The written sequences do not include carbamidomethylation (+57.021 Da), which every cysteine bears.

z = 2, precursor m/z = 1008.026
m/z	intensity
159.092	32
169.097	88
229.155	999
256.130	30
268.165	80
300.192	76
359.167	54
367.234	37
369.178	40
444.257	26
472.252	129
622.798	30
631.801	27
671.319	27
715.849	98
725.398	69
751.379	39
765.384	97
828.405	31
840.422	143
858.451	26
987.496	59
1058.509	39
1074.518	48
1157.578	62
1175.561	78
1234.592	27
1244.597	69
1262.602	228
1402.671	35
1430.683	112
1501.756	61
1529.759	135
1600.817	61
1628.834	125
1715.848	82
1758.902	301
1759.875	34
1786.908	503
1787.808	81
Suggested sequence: SDRIPGVDFSTSPAVVSAPI
Assignment confidence: 0.99
Molecular formula: C89H143N23O30 | Calculated monoisotopic mass: 2014.0371 Da | Residues the ladder does not order: S1-R3, P5-V7, P13-A14, P19-I20
Identified fragments: 229.16 y2, 1786.91 b18, 1758.90 a18, 1262.60 b12, 840.42 b8, 1529.76 b15, 472.25 b4, 1628.83 b16, 1430.68 b14, 715.85 b14++, 765.38 b15++, 169.10 internal-PA, 1715.85 b17, 268.17 internal-IPG, 1175.56 b11, 300.19 y3, 1244.60 b12-H2O, 725.40 b7, 1501.76 a15, 987.50 b9, 359.17 b3, 1074.52 b10, 369.18 internal-PGVD, 367.23 internal-IPGV, 256.13 internal-SPA, 622.80 b12-H2O++, 631.80 b12++, 671.32 b13-H2O++, 444.26 a4

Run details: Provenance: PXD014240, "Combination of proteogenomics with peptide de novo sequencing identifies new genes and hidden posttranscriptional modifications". Species sampled: Sordaria macrospora. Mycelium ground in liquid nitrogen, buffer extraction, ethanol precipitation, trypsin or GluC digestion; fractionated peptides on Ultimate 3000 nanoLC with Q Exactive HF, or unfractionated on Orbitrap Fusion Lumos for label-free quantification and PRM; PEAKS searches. Experimental condition: strain: R19027 (wild type); genotype: wild type; genome: PRJNA391581; material: mycelium; time: 7 days; medium: BMM liquid medium; method: trypsin digestion, pH 8. Protease: trypsin.